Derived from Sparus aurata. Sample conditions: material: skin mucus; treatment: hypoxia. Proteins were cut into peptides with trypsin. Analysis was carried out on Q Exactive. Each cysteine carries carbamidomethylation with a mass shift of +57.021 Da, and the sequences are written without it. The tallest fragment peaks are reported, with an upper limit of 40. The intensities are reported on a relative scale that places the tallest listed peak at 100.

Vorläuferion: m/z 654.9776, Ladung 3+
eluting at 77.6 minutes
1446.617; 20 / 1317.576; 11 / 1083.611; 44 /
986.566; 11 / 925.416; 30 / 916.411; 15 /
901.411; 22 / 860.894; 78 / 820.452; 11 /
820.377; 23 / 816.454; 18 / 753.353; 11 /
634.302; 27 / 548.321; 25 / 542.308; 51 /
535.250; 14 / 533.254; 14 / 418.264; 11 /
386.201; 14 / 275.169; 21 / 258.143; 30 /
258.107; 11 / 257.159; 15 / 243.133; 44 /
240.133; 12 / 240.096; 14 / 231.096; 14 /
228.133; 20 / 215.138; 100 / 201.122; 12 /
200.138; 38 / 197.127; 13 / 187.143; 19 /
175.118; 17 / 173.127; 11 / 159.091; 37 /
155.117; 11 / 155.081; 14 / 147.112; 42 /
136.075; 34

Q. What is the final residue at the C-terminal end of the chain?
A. It is lysine (K).

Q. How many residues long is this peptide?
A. The peptide has 15 residues.

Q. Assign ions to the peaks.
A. 215.138: a2, 860.894: y13 2+, 243.133: b2, 147.112: y1, 159.091: immonium W, 925.416: y14 2+, 258.143: y2-NH3, 634.302: y5, 820.377: y6, 275.169: y2, 916.411: y14-H2O 2+, 257.159: y2-H2O, 231.096: int TE, 240.096: int EQ-H2O, 386.201: y3-H2O, 533.254: y4, 258.107: int EQ, 753.353: y11 2+

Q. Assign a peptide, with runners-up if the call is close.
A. LESQWRDVEWTEEQK
Probability: 0.99
Other candidates: n/a

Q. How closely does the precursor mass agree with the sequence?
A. The computed m/z is 654.9779; the error is therefore -0.5 ppm.